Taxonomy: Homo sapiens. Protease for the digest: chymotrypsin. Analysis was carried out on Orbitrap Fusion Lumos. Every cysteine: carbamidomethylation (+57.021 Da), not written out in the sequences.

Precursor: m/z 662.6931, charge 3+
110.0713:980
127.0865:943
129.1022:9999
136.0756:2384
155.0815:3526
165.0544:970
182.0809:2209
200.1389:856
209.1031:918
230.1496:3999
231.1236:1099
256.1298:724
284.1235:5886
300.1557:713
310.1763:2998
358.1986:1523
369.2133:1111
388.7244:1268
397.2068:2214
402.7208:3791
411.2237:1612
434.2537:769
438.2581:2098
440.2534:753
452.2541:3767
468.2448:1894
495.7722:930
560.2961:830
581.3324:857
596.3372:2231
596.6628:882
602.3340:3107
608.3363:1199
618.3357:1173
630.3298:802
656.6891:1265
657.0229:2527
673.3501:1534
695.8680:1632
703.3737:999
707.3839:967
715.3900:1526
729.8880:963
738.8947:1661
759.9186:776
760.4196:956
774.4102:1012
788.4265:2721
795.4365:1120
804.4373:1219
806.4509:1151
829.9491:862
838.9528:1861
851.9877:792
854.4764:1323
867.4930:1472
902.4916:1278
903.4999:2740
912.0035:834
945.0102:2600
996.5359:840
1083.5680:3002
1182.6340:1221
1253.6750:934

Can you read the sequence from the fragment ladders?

A neutral mass of 1985.057 Da follows from the precursor at m/z 662.6931 with charge 3+.

For the y series, read from the C-terminus and start from water plus a proton (19.018):
y1 182.0809: +163.0631 = Y
y2 310.1763: +128.0954 = K
y3 411.2237: +101.0474 = T
y5 581.3324: +170.1087 = a gap consistent with A + V, or G + L/I
y 867.4930: +286.1606 = residues left unassigned
y 996.5359: +129.0429 = E
y 1083.5680: +87.0321 = S
y 1182.6340: +99.0660 = V
y 1253.6750: +71.0410 = A
From the last y ion up to MH+: 732.39 = residues left unassigned

b-ion series, N-terminus onward, starting at 1.007 (a proton):
b2 155.0815: +154.0742 = a gap consistent with G + P
b3 284.1235: +129.0420 = E
b4 397.2068: +113.0833 = L/I
b5 468.2448: +71.0380 = A
b6 596.3372: +128.0924 = K
b8 804.4373: +208.1001 = a gap consistent with A + H
b9 903.4999: +99.0626 = V

Across the two ladders, b 596.3372 to the complement of y 1253.6750: 137.06 = H

From these steps alone: (154.0742 Da)ELAKHAVSE(286.1606 Da)(170.1087 Da)TKY. L is written for L/I.

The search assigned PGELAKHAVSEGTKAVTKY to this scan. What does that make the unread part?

PG weighs 154.074, for the gap of 154.0742.
GTK weighs 286.164, for the gap of 286.1606.
AV weighs 170.106, for the gap of 170.1087.
Total: 1985.058 Da calculated, 1985.057 Da from the precursor.

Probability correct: 0.99
Assignments:
284.1235,b3
230.1496,int TK
402.7208,b8^2
452.2541,b9^2
155.0815,b2
1083.5680,y10
310.1763,y2
903.4999,b9
788.4265,b16^2
945.0102,y18^2
657.0229,p-NH3^3
136.0756,imm. Y
596.3372,b6
397.2068,b4
182.0809,y1
468.2448,b5
838.9528,b17^2
738.8947,b15^2
695.8680,y13^2
411.2237,y3
715.3900,b7-H2O
358.1986,b7-H2O^2
867.4930,y8
656.6891,p-H2O^3
1182.6340,y11
804.4373,b8
618.3357,y12-H2O^2
795.4365,y15^2
369.2133,a4
703.3737,b14^2
110.0713,imm. H
729.8880,b15-H2O^2
760.4196,y14^2 iso1
127.0865,a2
1253.6750,y12
495.7722,b10^2
209.1031,int HA
829.9491,b17-H2O^2
581.3324,y5
200.1389,int AK
996.5359,y9
560.2961,b11^2
630.3298,b13-H2O^2
759.9186,y14^2
434.2537,y8^2
440.2534,a5
256.1298,a3
300.1557,int GEL